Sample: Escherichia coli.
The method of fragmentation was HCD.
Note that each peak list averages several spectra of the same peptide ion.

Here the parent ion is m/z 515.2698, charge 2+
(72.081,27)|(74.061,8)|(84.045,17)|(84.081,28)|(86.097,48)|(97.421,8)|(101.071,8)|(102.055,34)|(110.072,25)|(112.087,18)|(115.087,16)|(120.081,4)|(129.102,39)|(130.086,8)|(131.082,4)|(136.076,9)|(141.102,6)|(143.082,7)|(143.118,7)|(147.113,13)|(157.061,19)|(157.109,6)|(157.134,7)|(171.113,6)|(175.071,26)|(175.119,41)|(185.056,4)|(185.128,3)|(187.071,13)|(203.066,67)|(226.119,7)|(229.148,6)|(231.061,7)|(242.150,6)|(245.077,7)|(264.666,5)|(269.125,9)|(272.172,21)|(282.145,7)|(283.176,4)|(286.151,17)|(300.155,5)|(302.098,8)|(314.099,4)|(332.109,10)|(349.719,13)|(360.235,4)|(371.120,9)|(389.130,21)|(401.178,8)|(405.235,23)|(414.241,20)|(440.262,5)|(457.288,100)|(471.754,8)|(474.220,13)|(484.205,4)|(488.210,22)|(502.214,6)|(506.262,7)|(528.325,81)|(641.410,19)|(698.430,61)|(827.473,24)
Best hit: SDEGLAPGKR
Estimated confidence: 99%
Modified residues: none
Elemental formula: C42H72N14O16
Intensity explained: 74%
Backbone bonds with an ion: 8 of 9
Protein: HTH-type transcriptional regulator PuuR (puuR, P0A9U6)
Marked peaks:
y1 +R	175.119
y3 +GK	360.235
y4 +P	457.288
y5 +A	528.325
y5²⁺	264.666
y6 +L	641.410
y7 +G	698.430
y7²⁺	349.719
y8 +E	827.473
y8²⁺	414.241
y9²⁺ +D	471.754
b2 +SD	203.066
b3 +E	332.109
b4 +G	389.130
b5 +L	502.214
y1-H2O	157.109
y4-NH3	440.262
y8-H2O²⁺	405.235
b2-H2O	185.056
b3-H2O	314.099
b4-H2O	371.120
b5-H2O	484.205
a2	175.071
a5	474.220
p-H2O²⁺	506.262
internal-GL-CO	143.118
internal-LA-CO	157.134
internal-GL	171.113
internal-LA	185.128
internal-EG	187.071
internal-APG	226.119
internal-GLA	242.150
internal-DE	245.077
internal-EGL-H2O	282.145
internal-PGK	283.176
internal-EGL	300.155
internal-DEG	302.098
E-H2O immonium	84.045
K-NH3 immonium	84.081
L/I immonium	86.097
E immonium	102.055
R-NH3 immonium	112.087